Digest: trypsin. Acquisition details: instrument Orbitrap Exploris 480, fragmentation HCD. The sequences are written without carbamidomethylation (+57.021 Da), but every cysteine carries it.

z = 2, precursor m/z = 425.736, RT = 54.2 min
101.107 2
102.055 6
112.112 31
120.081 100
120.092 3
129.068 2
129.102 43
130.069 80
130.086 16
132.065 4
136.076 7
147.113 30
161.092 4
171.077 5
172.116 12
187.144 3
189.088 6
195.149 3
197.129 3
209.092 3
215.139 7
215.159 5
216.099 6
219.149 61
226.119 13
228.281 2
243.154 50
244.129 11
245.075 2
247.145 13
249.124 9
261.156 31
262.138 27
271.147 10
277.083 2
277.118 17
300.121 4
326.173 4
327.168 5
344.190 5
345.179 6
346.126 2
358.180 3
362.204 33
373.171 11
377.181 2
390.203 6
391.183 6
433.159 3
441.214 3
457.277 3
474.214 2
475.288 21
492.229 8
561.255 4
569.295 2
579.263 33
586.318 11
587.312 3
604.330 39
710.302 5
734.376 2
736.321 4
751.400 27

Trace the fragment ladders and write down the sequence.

Precursor m/z 425.736, charge 2+, neutral mass 849.457 Da.

y ladder as read from the C-terminus, with water plus a proton (19.018) as the base:
y1 147.113: +128.095 = K
y2 261.156: +114.043 = N
y3 362.204: +101.048 = T
y4 475.288: +113.084 = L/I
y5 604.330: +129.042 = E
y6 751.400: +147.070 = F
Interval from the last y ion to the full peptide (MH+): 99.06 = V

The peptide VFELTNK is the match, with a theoretical mass of 849.460 Da. The mass differences alone cannot distinguish L from I.

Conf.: very high, 99%
Peak annotations: [(101.107, "immonium K"), (102.055, "immonium E"), (120.081, "immonium F"), (129.102, "y1-H2O"), (130.086, "y1-NH3"), (147.113, "y1"), (187.144, "internal LT-CO"), (197.129, "internal LT-H2O"), (215.139, "internal LT"), (216.099, "internal TN"), (219.149, "a2"), (244.129, "y2-NH3"), (247.145, "b2"), (249.124, "internal FE-CO"), (261.156, "y2"), (277.118, "internal FE"), (344.190, "y3-H2O"), (345.179, "y3-NH3"), (358.180, "b3-H2O"), (362.204, "y3"), (390.203, "internal FEL"), (457.277, "y4-H2O"), (475.288, "y4"), (586.318, "y5-H2O"), (604.330, "y5"), (734.376, "y6-NH3"), (751.400, "y6")]